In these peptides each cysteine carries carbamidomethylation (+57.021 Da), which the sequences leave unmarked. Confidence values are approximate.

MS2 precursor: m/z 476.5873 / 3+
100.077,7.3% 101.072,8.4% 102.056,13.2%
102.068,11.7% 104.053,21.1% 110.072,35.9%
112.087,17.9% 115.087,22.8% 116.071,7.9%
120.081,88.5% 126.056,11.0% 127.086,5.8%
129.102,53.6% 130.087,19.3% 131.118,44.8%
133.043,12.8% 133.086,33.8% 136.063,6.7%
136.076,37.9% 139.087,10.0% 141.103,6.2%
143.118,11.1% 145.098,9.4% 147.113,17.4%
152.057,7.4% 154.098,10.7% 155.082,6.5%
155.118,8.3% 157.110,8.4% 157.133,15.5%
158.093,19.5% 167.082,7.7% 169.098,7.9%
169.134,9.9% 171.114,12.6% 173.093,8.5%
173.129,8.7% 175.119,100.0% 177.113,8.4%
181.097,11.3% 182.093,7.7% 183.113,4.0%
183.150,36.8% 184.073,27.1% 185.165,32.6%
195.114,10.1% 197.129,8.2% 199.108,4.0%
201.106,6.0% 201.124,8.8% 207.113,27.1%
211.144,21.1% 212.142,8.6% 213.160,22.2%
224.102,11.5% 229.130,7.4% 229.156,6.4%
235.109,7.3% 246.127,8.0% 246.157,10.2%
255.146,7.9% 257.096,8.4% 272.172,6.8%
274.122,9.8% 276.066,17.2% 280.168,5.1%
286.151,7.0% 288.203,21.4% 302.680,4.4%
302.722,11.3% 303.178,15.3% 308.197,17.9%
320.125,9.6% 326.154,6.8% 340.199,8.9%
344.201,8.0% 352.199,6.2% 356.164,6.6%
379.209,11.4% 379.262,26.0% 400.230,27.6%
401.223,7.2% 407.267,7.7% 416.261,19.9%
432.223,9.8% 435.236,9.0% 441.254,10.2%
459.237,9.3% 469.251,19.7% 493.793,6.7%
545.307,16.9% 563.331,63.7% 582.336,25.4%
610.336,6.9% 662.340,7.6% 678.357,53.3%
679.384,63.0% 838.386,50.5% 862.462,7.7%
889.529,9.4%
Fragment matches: none made
Best hit: no confident match
Precursor neutral mass: 1426.740 Da

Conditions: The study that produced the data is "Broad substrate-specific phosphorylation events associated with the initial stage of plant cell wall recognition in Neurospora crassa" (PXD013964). organism=Neurospora crassa. Experimental condition: strain: FGSC 2489; genotype: wild type; medium: Vogel's salts, pre-grown on 2% sucrose; treatment: cellobiose; dose: 0.5%; time: 2 minute; extract: IMAC phosphopeptide enrichment. Recorded on Q Exactive.